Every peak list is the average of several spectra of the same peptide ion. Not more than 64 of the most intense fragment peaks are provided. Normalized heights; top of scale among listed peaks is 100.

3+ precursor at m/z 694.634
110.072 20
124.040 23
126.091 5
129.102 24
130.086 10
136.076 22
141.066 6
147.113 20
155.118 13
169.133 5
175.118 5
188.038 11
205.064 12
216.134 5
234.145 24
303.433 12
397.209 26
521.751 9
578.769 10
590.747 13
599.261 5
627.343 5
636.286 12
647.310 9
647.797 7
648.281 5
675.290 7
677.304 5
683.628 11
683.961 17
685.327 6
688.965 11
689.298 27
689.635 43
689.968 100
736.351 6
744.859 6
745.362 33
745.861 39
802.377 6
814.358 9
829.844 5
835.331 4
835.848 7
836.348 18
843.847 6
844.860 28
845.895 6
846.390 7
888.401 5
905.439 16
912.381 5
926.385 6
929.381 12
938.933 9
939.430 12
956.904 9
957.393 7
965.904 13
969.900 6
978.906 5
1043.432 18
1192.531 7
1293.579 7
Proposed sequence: GM(ox)GESN(deam)PVTGN(deam)TC(cam)DNVKQR 55% / GM(ox)GESN(deam)PVTGNTC(cam)DN(deam)VKQR 35%
These differ only in where the modification sits.
From protein: Outer membrane protein A (ompA, P0A910)
Protein positions: 299-317
Matched peaks for the leading candidate:
b2-64: 141.066
y1: 175.118
b2: 205.064
y3^2: 216.134
y5-17: 627.343
y11^2: 647.310
p-17^3: 688.965
y13-18^2: 736.351
y13^2: 745.362
y13^2 M+1: 745.861
y15^2: 846.390
b10-18: 929.381
y17^2: 939.430
y10: 1192.531
y11: 1293.579

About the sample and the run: Origin (species): Escherichia coli. Fragmentation method: HCD.